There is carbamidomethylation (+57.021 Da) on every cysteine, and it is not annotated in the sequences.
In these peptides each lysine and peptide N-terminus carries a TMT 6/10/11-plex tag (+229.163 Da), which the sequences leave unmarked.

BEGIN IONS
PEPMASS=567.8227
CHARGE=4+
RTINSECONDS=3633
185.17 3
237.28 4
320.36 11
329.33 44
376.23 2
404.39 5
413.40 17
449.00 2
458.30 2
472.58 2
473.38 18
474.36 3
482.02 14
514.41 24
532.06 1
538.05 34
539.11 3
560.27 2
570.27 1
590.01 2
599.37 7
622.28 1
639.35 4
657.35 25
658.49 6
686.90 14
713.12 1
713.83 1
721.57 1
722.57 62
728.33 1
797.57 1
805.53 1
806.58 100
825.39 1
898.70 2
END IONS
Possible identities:
1. KEEETPAEAPAPSPK (near certain, 99%)
Modified residues: only the fixed ones
Elemental formula: C92[13C]12H169N20[15N]3O32
Calculated mass: 2267.2618 Da
Error: -0.0 ppm
Matched intensity: 73%
Cleavages seen: 6 of 14
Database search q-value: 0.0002
Fragment assignments: y(2)++ at 237.28, y(4)-H2O++ at 320.36, y(4)++ at 329.33, y(1) at 376.23, y(6)++ at 413.40, y(2) at 473.38, y(2) isotope at 474.36, y(3) at 560.27, y(4) at 657.35, y(4) isotope at 658.49, b(8)++ at 686.90, b(9)++ at 722.57, b(11)++ at 806.58, b(13)++ at 898.70

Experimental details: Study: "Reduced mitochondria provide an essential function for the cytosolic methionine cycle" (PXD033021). The sample comes from Paratrimastix pyriformis. Sample conditions: material: cells; tmt channels: differential centrifugation subcellular fractions (LOPIT). Digestion protease: trypsin. The peptide ions were fragmented by CID; the mass spectrometer was Orbitrap Fusion. The fragment scans are low resolution (about ±0.5 m/z).